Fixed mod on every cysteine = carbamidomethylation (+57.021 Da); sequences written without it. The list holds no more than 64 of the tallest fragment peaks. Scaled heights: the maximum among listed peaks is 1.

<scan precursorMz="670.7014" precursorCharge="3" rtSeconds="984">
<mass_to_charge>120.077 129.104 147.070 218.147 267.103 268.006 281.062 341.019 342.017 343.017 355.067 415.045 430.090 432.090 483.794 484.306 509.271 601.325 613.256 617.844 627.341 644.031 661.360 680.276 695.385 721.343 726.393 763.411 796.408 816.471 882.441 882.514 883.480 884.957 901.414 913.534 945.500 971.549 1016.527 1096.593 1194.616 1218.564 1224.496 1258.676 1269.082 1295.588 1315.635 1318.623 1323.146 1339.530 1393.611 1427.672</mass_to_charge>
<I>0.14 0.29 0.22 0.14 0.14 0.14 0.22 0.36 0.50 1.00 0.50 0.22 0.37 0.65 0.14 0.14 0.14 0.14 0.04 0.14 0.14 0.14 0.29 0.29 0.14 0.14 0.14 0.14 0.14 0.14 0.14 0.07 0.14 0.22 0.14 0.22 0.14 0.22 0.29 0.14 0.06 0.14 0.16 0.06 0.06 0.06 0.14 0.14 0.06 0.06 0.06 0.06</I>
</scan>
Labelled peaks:
218.147	y2
601.325	y6
816.471	y8
945.500	y9
1016.527	y10
1258.676	y12
763.411	y15²⁺
884.957	y17²⁺
1194.616	b11
Top hit: KLENPIGEIAESKPQSAAK - 90%
PTMs: none; Chemical formula: C87H148N24O30; Theoretical neutral mass: 2009.0793 Da; Explained intensity: 13%; Backbone bonds with an ion: 8 of 18; Precursor neutral mass: 2009.082 Da

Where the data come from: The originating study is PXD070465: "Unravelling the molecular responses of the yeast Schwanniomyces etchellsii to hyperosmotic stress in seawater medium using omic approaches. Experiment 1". Experimental condition: organism: Schwanniomyces etchellsii; strain: CECT 11406; material: yeast cells. The protease used was trypsin. Data acquired on TripleTOF 6600+.